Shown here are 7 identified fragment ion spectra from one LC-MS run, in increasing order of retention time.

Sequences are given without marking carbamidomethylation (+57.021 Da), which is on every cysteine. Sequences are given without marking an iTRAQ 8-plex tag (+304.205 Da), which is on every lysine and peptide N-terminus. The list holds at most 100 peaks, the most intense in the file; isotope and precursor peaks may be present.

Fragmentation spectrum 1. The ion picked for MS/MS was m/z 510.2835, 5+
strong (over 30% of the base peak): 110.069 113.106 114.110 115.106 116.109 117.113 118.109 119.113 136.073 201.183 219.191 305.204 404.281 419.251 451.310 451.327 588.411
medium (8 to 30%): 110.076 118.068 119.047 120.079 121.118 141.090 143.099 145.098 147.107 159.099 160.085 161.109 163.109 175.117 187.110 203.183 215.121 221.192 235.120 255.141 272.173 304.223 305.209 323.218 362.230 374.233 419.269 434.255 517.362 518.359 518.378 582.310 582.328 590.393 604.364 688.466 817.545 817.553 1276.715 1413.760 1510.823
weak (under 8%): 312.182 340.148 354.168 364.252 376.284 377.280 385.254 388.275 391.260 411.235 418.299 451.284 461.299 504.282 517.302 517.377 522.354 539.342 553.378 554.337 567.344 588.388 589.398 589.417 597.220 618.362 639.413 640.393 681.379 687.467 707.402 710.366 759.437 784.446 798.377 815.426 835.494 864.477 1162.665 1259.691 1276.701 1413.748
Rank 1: NYQIDVPHNETDKLPR (99%)
Molecular formula: C98[13C]14H179N31[15N]2O34 | Explained intensity: 45% | Observed mass: 2546.381 Da
Peak identities:
ion	m/z
immonium H	110.069
reporter ion	113.106
reporter ion	114.110
reporter ion	115.106
reporter ion	116.109
reporter ion	117.113
reporter ion	118.109
reporter ion	119.113
reporter ion	121.118
immonium Y	136.073
y1	175.117
y2-NH3	255.141
y2	272.173
cleaved tag	305.209
y3	385.254
a1	391.260
b1	419.251
y10^3+	504.282
b2	582.310
y9^2+	707.402
b3	710.366
y4	817.553
y7	1162.665
y8-NH3	1259.691
y8	1276.715
y9	1413.760
y10	1510.823

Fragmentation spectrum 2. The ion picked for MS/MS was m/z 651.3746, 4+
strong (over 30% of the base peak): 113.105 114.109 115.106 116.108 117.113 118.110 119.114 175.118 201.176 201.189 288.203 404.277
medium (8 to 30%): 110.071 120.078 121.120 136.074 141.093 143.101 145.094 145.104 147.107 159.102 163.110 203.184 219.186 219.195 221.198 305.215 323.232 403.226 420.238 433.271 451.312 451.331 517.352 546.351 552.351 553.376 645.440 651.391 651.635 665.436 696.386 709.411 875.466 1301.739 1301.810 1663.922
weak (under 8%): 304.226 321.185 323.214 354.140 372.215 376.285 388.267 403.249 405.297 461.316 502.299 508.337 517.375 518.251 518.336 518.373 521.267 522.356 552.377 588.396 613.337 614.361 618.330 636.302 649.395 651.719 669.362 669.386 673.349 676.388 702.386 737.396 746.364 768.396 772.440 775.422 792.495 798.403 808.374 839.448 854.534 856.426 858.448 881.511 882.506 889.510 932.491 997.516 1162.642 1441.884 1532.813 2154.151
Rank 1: VIQFSEKPKDDDLR (99%)
Molecular formula: C95[13C]21H192N29[15N]3O34 | Explained intensity: 41% | Observed mass: 2601.469 Da
Peak identities:
ion	m/z
reporter ion	113.105
reporter ion	114.109
reporter ion	115.106
reporter ion	116.108
reporter ion	117.113
reporter ion	118.110
reporter ion	119.114
reporter ion	121.120
y1	175.118
y2	288.203
cleaved tag	305.215
a1	376.285
y3	403.226
b1	404.277
y4	518.251
b12^3+	772.440
b4	792.495
y7	1162.642

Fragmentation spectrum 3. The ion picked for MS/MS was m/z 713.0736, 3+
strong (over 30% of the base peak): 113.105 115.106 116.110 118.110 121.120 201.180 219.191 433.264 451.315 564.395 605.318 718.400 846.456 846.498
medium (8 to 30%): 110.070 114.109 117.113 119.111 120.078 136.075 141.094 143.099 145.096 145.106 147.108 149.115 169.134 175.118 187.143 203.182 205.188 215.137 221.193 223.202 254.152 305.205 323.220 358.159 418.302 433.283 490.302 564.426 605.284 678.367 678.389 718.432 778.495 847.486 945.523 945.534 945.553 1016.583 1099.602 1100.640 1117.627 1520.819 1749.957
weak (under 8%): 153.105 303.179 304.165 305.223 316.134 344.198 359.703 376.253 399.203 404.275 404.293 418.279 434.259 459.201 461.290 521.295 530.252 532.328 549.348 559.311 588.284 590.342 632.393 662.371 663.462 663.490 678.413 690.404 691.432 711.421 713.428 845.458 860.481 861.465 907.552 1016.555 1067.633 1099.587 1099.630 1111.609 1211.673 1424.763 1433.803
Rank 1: QGDIQVATLEDVIK (99%)
Molecular formula: C80[13C]14H161N23[15N]2O30 | Explained intensity: 48% | Observed mass: 2136.199 Da
Peak identities:
ion	m/z
reporter ion	113.105
reporter ion	114.109
reporter ion	115.106
reporter ion	116.110
reporter ion	117.113
reporter ion	118.110
reporter ion	119.111
reporter ion	121.120
internal LED	358.159
b1	433.264
y1	451.315
b2	490.302
y2	564.395
b3-NH3	588.284
b3	605.318
y3	663.462
a4	690.404
b4	718.400
y4	778.495
b5	846.456
y5	907.552
b6	945.534
b7	1016.555
b8-H2O	1099.602
b8	1117.627

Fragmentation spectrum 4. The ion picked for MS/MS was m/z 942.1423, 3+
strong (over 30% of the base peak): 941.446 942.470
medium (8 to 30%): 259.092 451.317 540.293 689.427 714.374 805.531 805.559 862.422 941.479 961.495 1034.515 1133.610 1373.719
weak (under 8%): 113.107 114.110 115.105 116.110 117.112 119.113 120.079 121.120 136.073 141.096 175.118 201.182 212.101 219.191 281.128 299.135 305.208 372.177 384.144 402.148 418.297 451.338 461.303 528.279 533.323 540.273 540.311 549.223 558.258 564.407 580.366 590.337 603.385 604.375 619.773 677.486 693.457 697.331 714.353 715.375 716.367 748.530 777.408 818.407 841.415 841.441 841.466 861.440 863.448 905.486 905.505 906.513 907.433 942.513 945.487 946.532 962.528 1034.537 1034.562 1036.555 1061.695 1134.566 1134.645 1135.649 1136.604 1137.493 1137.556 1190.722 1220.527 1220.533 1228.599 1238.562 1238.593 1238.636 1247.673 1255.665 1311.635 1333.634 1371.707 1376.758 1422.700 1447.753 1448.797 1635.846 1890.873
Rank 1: DEWHENLTFEEGVQLLEK (90%)
Molecular formula: C113[13C]14H194N30[15N]2O40 | Explained intensity: 11% | Observed mass: 2823.405 Da
Peak identities:
ion	m/z
reporter ion	113.107
reporter ion	114.110
reporter ion	115.105
reporter ion	116.110
reporter ion	117.112
reporter ion	119.113
reporter ion	121.120
y1	451.317
b6^2+	558.258
y2	580.366
y3	693.457
y15-H2O^2+	1036.555
b7	1228.599
b8-H2O	1311.635
b13	1890.873

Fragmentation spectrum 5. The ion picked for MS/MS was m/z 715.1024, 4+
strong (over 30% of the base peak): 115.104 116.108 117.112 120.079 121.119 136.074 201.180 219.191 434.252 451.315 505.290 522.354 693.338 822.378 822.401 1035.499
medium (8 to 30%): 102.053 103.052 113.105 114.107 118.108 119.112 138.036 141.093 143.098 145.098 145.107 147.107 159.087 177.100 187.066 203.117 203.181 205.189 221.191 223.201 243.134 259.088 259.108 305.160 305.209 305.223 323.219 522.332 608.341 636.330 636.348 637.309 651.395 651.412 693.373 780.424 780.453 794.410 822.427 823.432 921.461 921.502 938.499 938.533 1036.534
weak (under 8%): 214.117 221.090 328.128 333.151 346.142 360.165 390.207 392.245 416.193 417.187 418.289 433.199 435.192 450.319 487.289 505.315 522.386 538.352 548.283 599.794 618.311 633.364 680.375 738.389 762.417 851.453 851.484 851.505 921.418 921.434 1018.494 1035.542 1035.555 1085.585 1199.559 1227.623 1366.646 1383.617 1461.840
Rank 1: EAMGEVNYGAGFIEFSAEEAK (99%)
Molecular formula: C113[13C]14H193N29[15N]2O41S | Explained intensity: 49% | Observed mass: 2856.380 Da
Peak identities:
ion	m/z
reporter ion	113.105
reporter ion	114.107
reporter ion	115.104
reporter ion	116.108
reporter ion	117.112
reporter ion	118.108
reporter ion	119.112
reporter ion	121.119
immonium Y	136.074
cleaved tag	305.209
internal GAGF	333.151
b1	434.252
y1	451.315
b2-H2O	487.289
b2	505.290
y2	522.354
a3	608.341
b3-H2O	618.311
b3	636.330
y3	651.395
b4	693.338
y4-H2O	762.417
y4	780.453
b5	822.401
y5	851.484
b6	921.461
y6	938.499
b7-NH3	1018.494
b7	1035.499
y7	1085.585
b11-NH3	1366.646

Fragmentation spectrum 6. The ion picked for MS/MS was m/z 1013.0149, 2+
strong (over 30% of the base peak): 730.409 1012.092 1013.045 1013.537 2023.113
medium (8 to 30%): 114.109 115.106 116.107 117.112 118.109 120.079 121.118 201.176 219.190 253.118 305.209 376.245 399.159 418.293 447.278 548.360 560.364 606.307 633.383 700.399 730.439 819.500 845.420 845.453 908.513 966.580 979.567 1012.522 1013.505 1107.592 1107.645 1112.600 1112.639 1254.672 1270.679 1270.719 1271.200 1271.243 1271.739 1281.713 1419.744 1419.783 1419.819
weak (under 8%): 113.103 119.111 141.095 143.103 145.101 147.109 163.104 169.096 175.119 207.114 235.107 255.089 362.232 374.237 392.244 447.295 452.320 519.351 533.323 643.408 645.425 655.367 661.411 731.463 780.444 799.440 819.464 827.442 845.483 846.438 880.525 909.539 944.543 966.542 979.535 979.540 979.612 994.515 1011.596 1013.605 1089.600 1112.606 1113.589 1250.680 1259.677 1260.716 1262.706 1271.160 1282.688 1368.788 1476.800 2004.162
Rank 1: GEDGLFAGLSNPFLAGR (90%)
Molecular formula: C84[13C]7H141N24[15N]O27 | Explained intensity: 17% | Observed mass: 2024.015 Da
Peak identities:
ion	m/z
reporter ion	113.103
reporter ion	114.109
reporter ion	115.106
reporter ion	116.107
reporter ion	117.112
reporter ion	118.109
reporter ion	119.111
reporter ion	121.118
y1	175.119
b1	362.232
b3	606.307
b7	994.515
parent^2+	1013.045
y14	1419.783

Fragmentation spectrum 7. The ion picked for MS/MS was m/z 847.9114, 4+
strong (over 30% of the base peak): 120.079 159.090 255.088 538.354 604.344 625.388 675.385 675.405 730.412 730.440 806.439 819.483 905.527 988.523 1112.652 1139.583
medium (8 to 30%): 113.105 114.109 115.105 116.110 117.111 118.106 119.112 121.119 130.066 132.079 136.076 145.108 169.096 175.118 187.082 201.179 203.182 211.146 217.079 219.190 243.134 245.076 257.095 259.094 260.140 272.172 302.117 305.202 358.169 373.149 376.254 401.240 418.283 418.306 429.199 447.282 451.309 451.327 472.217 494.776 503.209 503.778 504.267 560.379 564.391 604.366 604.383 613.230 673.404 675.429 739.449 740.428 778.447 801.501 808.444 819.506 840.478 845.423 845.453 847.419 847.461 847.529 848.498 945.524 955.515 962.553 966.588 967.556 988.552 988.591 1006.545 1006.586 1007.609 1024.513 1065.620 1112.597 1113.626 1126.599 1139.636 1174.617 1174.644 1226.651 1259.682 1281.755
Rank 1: LADAMVTWIEAWDELNSPSDTNSSK (90%)
Molecular formula: C134[13C]14H230N36[15N]2O50S | Explained intensity: 34% | Observed mass: 3387.616 Da
Peak identities:
ion	m/z
reporter ion	113.105
reporter ion	114.109
reporter ion	115.105
reporter ion	116.110
reporter ion	117.111
reporter ion	118.106
reporter ion	119.112
reporter ion	121.119
immonium W	159.090
b1	418.306
y1	451.327
y2	538.354
b3	604.366
y3	625.388
b4	675.405
a5	778.447
b5	806.439
y5	840.478
b6	905.527
y6	955.515
b7-H2O	988.552
b7	1006.545
y7-H2O	1024.513
y8	1139.583
b8-H2O	1174.617
y9	1226.651

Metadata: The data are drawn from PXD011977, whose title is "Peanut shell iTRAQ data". The sample was obtained from Arachis hypogaea. Conditions of this sample: run type: fraction series; material: shell; extract: high-pH reversed-phase peptide fraction; itraq channels: mixed treatment conditions. Peptides were generated by digestion with trypsin. Instrument = TripleTOF 5600.